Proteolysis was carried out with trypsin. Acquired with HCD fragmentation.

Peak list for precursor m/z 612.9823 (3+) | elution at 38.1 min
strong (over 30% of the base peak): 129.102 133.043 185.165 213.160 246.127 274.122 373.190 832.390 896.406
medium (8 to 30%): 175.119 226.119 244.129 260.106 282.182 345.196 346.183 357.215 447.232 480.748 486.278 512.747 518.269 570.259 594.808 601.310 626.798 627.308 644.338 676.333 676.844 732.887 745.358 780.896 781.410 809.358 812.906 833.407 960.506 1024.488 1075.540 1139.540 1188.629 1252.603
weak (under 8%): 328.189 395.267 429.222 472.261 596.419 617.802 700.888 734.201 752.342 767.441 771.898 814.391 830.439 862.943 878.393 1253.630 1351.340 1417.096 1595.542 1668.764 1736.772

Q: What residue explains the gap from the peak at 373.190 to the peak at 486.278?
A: A gap of 113.088 fits leucine or isoleucine (L/I), residue mass 113.084.

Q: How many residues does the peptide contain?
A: The peptide is 17 residues long.

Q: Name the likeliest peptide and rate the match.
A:
* IVC(cam)LVLDKSGSM(ox)ATGNR [99%]

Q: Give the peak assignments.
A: imm(C(cam)) = 133.043; y1 = 175.119; a2 = 185.165; b2 = 213.160; DK internal = 244.129; C(cam)L-CO internal = 246.127; VC(cam) internal = 260.106; C(cam)L internal = 274.122; VLD internal = 328.189; a3 = 345.196; y3 = 346.183; LDK internal = 357.215; b3 = 373.190; y4-H2O = 429.222; y4 = 447.232; VC(cam)LV internal = 472.261; y10-CH4SO 2+ = 480.748; b4 = 486.278; y10 2+ = 512.747; y5 = 518.269; y11 2+ = 570.259; y6-CH4SO = 601.310; y12-H2O 2+ = 617.802; y12 2+ = 626.798; y13-CH4SO 2+ = 644.338; y13 2+ = 676.333; y14 2+ = 732.887; y8-CH4SO = 745.358; y7 = 752.342; y8 = 809.358; y9-CH4SO = 832.390; y10 = 1024.488; y12 = 1252.603

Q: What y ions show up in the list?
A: y1, y3, y4, y5, y7, y8, y10, y11, y12, y13 and y14.